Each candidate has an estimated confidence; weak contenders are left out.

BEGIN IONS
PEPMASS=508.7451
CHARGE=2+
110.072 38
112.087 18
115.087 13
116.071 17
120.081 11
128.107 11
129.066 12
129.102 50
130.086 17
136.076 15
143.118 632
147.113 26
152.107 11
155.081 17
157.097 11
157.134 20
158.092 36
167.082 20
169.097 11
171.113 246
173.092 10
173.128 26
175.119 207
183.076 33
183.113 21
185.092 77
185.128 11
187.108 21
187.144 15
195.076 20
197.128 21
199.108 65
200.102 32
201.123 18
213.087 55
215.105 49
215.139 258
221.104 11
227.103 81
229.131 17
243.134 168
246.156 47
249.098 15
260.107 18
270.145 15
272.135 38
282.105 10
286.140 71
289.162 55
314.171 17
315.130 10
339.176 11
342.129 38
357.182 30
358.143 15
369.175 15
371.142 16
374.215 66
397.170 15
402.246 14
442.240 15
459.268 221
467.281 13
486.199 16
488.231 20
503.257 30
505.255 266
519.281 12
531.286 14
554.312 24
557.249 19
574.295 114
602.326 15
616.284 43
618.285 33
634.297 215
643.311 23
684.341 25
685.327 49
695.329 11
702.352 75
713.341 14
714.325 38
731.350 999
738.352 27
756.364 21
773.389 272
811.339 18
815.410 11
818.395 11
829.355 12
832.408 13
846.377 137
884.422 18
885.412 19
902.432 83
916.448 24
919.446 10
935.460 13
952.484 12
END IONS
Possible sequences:
1) AVDPEMQAR | 0.99
Mods: none
Elemental formula: C41H69N13O15S
Calculated mass: 1015.4757 Da
Precursor mass error: -0.0 ppm
Intensity explained: 58%
Bond coverage: 7 of 8
Precursor neutral mass: 1015.476 Da
Stretches of unproven order: A1-V2
Peak assignments: 175.119 -> y1, 246.156 -> y2, 374.215 -> y3, 505.255 -> y4, 634.297 -> y5, 731.350 -> y6, 846.377 -> y7, 171.113 -> b2, 286.140 -> b3, 158.092 -> y1-NH3, 229.131 -> y2-NH3, 488.231 -> y4-NH3, 616.284 -> y5-H2O, 713.341 -> y6-H2O, 714.325 -> y6-NH3, 829.355 -> y7-NH3, 143.118 -> a2, 185.092 -> internal-DP-CO, 199.108 -> internal-PE-CO, 200.102 -> internal-QA, 213.087 -> internal-DP, 227.103 -> internal-PE, 260.107 -> internal-MQ, 342.129 -> internal-DPE, 358.143 -> internal-PEM, 486.199 -> internal-PEMQ, 112.087 -> R-NH3 immonium

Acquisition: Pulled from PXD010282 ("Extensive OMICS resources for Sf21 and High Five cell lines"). Species in the dataset: Spodoptera frugiperda and Trichoplusia ni. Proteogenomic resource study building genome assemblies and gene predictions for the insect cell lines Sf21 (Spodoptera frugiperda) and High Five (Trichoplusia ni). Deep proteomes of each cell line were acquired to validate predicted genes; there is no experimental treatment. Recorded for this sample: strain: Sf21; material: cells; extract: tryptic peptides, high pH reversed-phase prefractionated; method: MaxQuant Andromeda peak list, HCD FTMS. Protease: trypsin. Note that fragments of known charge are reported as if singly charged.